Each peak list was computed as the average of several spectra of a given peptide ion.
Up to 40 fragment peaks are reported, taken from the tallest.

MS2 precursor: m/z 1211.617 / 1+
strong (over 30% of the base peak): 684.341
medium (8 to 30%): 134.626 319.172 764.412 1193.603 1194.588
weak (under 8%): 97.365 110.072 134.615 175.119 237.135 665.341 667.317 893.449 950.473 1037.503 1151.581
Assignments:
175.119 y1
319.172 y3
684.341 y6
665.341 b5
764.412 b6
893.449 b7
950.473 b8
1037.503 b9
667.317 y6-NH3
1193.603 p-H2O
1194.588 p-NH3
237.135 internal HV
110.072 immonium H
Likeliest peptide: WILDHVEGSR
ID confidence: 99%
PTMs: none; Formula: C54H82N16O16; Bond coverage: 6 of 9; Organism: Escherichia coli; Residues whose order the peaks leave open: W1-D4

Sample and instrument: The biological material was derived from Escherichia coli. Precursors were fragmented using HCD.